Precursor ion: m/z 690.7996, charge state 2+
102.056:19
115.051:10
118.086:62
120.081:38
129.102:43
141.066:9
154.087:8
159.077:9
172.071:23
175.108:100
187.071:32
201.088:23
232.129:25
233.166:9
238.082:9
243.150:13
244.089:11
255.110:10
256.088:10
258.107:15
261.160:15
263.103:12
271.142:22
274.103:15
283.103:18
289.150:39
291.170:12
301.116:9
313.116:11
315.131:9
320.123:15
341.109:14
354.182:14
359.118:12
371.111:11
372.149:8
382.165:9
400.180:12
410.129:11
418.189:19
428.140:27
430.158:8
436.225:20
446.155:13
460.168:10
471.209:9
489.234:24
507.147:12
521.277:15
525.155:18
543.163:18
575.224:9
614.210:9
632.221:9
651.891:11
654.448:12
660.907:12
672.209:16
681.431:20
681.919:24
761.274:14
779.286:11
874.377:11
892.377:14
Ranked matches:
1. ADSGEGDFLAEGGGV (0.99)
Mods: none
Monoisotopic mass: 1379.5841 Da
Explained intensity: 58%
Bonds covered: 11 of 14
Species: Homo sapiens
Neutral mass: 1379.585 Da
Residues whose order the peaks leave open: A1-D2, G4-E5, G6-D7
Fragment matches:
102.056:19 <imm(E)>
115.051:10 <internal GG>
118.086:62 <y1>
120.081:38 <imm(F)>
129.102:43 <none>
141.066:9 <none>
154.087:8 <none>
159.077:9 <a2>
172.071:23 <internal GGG>
175.108:100 <y2>
187.071:32 <b2>
201.088:23 <internal AE>
232.129:25 <y3>
233.166:9 <internal FL-CO>
238.082:9 <none>
243.150:13 <none>
244.089:11 <none>
255.110:10 <none>
256.088:10 <none>
258.107:15 <internal AEG>
261.160:15 <internal FL>
263.103:12 <internal DF>
271.142:22 <y4-H2O>
274.103:15 <b3>
283.103:18 <none>
289.150:39 <y4>
291.170:12 <none>
301.116:9 <internal EGGG>
313.116:11 <b4-H2O>
315.131:9 <internal AEGG>
320.123:15 <internal GDF>
341.109:14 <none>
354.182:14 <none>
359.118:12 <internal GEGD>
371.111:11 <none>
372.149:8 <none>
382.165:9 <none>
400.180:12 <y5-H2O>
410.129:11 <none>
418.189:19 <y5>
428.140:27 <none>
430.158:8 <none>
436.225:20 <none>
446.155:13 <none>
460.168:10 <b5>
471.209:9 <none>
489.234:24 <y6>
507.147:12 <none>
521.277:15 <none>
525.155:18 <none>
543.163:18 <none>
575.224:9 <none>
614.210:9 <b7-H2O>
632.221:9 <b7>
651.891:11 <none>
654.448:12 <none>
660.907:12 <none>
672.209:16 <none>
681.431:20 <none>
681.919:24 <none>
761.274:14 <b8-H2O>
779.286:11 <b8>
874.377:11 <none>
892.377:14 <b9>

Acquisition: The sample is from Homo sapiens. The sample: material: blood serum; clinical group: healthy; extract: endogenous peptides (below 10 kDa ultrafiltrate, C18 desalted). Digestion protocol: none (no protease). For these measurements the instrument was Q Exactive HF.